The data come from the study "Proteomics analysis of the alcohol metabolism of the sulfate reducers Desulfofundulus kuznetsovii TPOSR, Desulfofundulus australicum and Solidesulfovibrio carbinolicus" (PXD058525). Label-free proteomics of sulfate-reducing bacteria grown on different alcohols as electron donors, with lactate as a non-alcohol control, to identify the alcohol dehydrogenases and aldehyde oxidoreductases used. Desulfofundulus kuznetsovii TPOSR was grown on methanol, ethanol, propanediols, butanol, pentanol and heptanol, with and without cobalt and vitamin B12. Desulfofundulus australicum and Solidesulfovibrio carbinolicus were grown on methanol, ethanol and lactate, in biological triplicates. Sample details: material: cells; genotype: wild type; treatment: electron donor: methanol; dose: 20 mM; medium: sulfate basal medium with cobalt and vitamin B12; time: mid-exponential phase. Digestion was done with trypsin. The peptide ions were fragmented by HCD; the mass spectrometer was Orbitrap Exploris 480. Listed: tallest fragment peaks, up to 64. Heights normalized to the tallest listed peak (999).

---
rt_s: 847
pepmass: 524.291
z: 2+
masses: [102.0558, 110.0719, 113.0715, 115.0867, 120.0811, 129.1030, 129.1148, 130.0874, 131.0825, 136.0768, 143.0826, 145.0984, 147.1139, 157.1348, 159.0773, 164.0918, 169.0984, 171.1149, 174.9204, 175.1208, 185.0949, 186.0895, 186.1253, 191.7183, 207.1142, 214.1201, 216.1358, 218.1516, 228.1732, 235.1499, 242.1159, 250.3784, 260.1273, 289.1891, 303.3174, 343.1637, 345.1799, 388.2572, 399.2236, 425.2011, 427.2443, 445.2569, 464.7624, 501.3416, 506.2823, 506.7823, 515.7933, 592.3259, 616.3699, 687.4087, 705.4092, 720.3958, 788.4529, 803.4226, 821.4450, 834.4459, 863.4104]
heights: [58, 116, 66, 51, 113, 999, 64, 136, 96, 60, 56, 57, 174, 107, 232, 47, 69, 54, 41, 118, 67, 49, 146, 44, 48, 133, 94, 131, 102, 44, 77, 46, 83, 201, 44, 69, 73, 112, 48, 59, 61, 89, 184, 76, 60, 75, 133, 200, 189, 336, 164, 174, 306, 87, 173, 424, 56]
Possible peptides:
1. TGTTADIVAAK | 99%
Mods: none
Chemical formula: C44H78N12O17
Monoisotopic mass: 1046.5608 Da
Backbone bonds with an ion: 9 of 10
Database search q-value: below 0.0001
Protein match: ABC transporter substrate-binding protein (C3Y92_02800, A0A4P6HIK5)
Location: 160-170
Precursor neutral mass: 1046.567 Da
Residues the ladder does not order: T1-G2
Matched peaks: 129.1030 -> y(1)-18, 130.0874 -> y(1)-17, 131.0825 -> a(2), 147.1139 -> y(1), 159.0773 -> b(2), 218.1516 -> y(2), 242.1159 -> b(3)-18, 260.1273 -> b(3), 289.1891 -> y(3), 343.1637 -> b(4)-18, 388.2572 -> y(4), 399.2236 -> int ADIV, 445.2569 -> y(9)(2+), 464.7624 -> y(10)-18(2+), 501.3416 -> y(5), 616.3699 -> y(6), 687.4087 -> y(7), 788.4529 -> y(8)